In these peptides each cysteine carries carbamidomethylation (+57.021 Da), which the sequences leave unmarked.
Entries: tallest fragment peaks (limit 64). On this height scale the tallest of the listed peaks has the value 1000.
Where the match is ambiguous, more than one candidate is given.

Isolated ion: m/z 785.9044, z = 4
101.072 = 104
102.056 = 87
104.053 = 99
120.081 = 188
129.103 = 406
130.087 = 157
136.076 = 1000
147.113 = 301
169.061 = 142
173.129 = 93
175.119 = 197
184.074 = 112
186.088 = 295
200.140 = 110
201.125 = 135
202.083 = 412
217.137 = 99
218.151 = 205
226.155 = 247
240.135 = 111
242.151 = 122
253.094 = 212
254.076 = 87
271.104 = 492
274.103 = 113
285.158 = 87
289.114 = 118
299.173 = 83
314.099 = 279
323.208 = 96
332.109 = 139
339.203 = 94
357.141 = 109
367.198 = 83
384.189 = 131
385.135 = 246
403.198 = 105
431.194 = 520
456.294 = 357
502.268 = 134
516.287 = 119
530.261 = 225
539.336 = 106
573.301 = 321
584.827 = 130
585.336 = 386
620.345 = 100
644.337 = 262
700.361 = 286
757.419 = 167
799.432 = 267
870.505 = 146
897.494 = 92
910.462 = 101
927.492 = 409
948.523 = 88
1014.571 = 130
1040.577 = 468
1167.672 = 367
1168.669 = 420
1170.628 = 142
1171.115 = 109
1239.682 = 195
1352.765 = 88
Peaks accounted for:
y1-18 129.103
y1 147.113
b3-18 314.099
b4-18 385.135
imm. F 120.081
y1-17 130.087
y22^2 1170.628
b3 332.109
y17^2 897.494
a1 102.056
Possible peptides:
- ESDALGQ(+0.98)VATFNLPKPPKSPEEADLASSLK: long shot
- ESDALGQVATFN(+0.98)LPKPPKSPEEADLASSLK: long shot
- ESDALGQVATFNLPKPPKSPEEADLASSLK via the M+1 peak: long shot

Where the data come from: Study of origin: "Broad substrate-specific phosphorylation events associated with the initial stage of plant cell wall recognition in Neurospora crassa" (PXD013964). Source organism: Neurospora crassa. Conditions of this sample: strain: FGSC 2489; genotype: wild type; medium: Vogel's salts, pre-grown on 2% sucrose; treatment: cellobiose; dose: 0.5%; time: 2 minute. Digestion protease: trypsin. Data acquired on Q Exactive.